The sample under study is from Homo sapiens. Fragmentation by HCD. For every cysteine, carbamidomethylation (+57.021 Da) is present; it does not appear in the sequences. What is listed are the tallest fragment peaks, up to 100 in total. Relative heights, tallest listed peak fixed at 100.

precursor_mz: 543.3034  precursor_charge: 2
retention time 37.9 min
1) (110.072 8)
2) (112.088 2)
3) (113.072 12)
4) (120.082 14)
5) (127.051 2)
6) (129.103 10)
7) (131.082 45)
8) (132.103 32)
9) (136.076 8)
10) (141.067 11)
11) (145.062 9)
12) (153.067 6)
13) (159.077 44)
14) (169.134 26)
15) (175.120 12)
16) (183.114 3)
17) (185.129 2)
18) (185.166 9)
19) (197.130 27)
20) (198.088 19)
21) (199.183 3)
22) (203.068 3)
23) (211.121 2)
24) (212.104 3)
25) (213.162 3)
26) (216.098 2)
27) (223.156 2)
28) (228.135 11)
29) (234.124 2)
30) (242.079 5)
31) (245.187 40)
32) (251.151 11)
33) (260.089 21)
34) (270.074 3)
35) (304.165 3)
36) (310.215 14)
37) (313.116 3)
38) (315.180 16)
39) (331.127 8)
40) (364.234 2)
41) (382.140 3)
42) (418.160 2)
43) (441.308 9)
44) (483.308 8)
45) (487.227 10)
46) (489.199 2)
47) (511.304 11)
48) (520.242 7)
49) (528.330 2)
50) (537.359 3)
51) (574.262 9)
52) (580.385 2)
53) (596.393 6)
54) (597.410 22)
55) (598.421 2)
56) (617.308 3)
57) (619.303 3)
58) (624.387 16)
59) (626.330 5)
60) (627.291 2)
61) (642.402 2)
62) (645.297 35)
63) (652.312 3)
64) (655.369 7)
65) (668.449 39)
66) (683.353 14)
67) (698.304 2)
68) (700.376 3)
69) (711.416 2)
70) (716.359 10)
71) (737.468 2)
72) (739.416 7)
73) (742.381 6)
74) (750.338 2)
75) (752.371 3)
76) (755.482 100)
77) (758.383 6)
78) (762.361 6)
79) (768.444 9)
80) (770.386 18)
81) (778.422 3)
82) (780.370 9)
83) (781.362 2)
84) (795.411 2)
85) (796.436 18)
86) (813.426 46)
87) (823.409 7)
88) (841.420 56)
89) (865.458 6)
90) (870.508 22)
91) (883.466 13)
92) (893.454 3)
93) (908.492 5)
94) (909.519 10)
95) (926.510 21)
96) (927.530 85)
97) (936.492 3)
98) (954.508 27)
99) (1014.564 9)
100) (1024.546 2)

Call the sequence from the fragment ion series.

Charge 2+ and m/z 543.3034 put the neutral mass of the precursor at 1084.592 Da.

y ladder (C-terminus first), start = water + proton (19.018):
y1 132.103: +113.085 = L/I
y2 245.187: +113.084 = L/I
y4 441.308: +196.121 = possibly P + V (order not shown)
y5 597.410: +156.102 = R
y6 668.449: +71.039 = A
y7 755.482: +87.033 = S
y8 870.508: +115.026 = D
y9 927.530: +57.022 = G
y10 1014.564: +87.034 = S
From: last y ion; to: whole peptide (MH+); difference: 71.04 = A

b series, N-terminal end first, starting from the mass of a proton (1.007):
b2 159.077: +158.070 = possibly A + S, or G + T (order not shown)
b3 216.098: +57.021 = G
b4 331.127: +115.029 = D
b5 418.160: +87.033 = S
b6 489.199: +71.039 = A
b7 645.297: +156.098 = R
b9 841.420: +196.123 = possibly P + V (order not shown)
b10 954.508: +113.088 = L/I
Delta mass, final b ion to full peptide (MH+ minus water): 113.08 = L/I

Partial sequence: ASGDSAR<gap 196.123>LL. Leu and Ile weigh the same, so both are written L.

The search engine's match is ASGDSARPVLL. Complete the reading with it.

The gap of 196.123 is PV, calculated 196.121.
Whole peptide: calculated 1084.588 Da, measured 1084.592.

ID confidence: 0.99
Assigned peaks:
- y1 +L, 132.103
- y2 +L, 245.187
- y4 +PV, 441.308
- y5 +R, 597.410
- y6 +A, 668.449
- y7 +S, 755.482
- y8 +D, 870.508
- y9 +G, 927.530
- y10 +S, 1014.564
- b2 +AS, 159.077
- b3 +G, 216.098
- b4 +D, 331.127
- b5 +S, 418.160
- b6 +A, 489.199
- b7 +R, 645.297
- b9 +PV, 841.420
- b10 +L, 954.508
- y5-NH3, 580.385
- y7-H2O, 737.468
- y9-H2O, 909.519
- b2-H2O, 141.067
- b3-H2O, 198.088
- b4-H2O, 313.116
- b7-H2O, 627.291
- b9-H2O, 823.409
- b10-H2O, 936.492
- a2, 131.082
- a9, 813.426
- a10, 926.510
- int SG-H2O, 127.051
- int SG, 145.062
- int PV-CO, 169.134
- int VL-CO, 185.166
- int PV, 197.130
- int DS, 203.068
- int VL, 213.162
- int SGD-H2O, 242.079
- int SGD, 260.089
- int PVL, 310.215
- int SAR, 315.180
- imm(R-NH3), 112.088